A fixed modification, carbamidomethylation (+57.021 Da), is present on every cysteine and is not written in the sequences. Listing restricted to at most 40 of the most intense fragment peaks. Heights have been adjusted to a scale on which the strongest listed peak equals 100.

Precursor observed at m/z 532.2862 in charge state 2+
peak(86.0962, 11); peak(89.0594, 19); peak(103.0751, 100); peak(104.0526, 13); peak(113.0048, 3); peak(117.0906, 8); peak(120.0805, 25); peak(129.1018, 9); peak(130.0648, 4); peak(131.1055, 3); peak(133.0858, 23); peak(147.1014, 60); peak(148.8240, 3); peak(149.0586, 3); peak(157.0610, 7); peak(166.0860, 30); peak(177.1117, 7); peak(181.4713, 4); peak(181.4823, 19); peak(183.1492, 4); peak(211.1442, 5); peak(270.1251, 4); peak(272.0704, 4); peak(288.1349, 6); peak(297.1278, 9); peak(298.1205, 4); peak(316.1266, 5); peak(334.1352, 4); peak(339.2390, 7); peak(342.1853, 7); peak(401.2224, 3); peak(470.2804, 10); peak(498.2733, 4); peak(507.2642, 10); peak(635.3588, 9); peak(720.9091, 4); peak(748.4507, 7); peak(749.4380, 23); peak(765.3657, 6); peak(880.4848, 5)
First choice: EWIKPIMF (99%)
Mods: none
Elemental formula: C53H78N10O11S
Theoretical neutral mass: 1062.5572 Da
Intensity explained: 37%
Bonds covered: 5 of 7
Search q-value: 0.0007
Protein: Phosphoribosylformylglycinamidine synthase (PFAS, O15067)
Protein's organism: Homo sapiens
Specificity: one end was not made by the enzyme
Order taken from the database: E1-W2, P5-I6
Annotation:
peak(86.0962, 11) = immonium L/I; peak(89.0594, 19) = n/a; peak(103.0751, 100) = n/a; peak(104.0526, 13) = immonium M; peak(113.0048, 3) = n/a; peak(117.0906, 8) = n/a; peak(120.0805, 25) = immonium F; peak(129.1018, 9) = n/a; peak(130.0648, 4) = n/a; peak(131.1055, 3) = n/a; peak(133.0858, 23) = n/a; peak(147.1014, 60) = n/a; peak(148.8240, 3) = n/a; peak(149.0586, 3) = n/a; peak(157.0610, 7) = n/a; peak(166.0860, 30) = y1; peak(177.1117, 7) = n/a; peak(181.4713, 4) = n/a; peak(181.4823, 19) = n/a; peak(183.1492, 4) = n/a; peak(211.1442, 5) = n/a; peak(270.1251, 4) = n/a; peak(272.0704, 4) = n/a; peak(288.1349, 6) = a2; peak(297.1278, 9) = y2; peak(298.1205, 4) = b2-H2O; peak(316.1266, 5) = b2; peak(334.1352, 4) = n/a; peak(339.2390, 7) = internal IKP; peak(342.1853, 7) = internal PIM; peak(401.2224, 3) = a3; peak(470.2804, 10) = internal KPIM; peak(498.2733, 4) = n/a; peak(507.2642, 10) = y4; peak(635.3588, 9) = y5; peak(720.9091, 4) = n/a; peak(748.4507, 7) = y6; peak(749.4380, 23) = b6-H2O; peak(765.3657, 6) = n/a; peak(880.4848, 5) = b7-H2O

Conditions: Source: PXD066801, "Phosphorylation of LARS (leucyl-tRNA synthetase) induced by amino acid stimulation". Source organism: Homo sapiens. The sample: strain: HEK293T; material: cells; genotype: overexpression of FLAG-tagged LARS; extract: anti-FLAG affinity purification, in-gel digest of LARS band. The protease used was trypsin. Acquisition was done on Orbitrap Eclipse.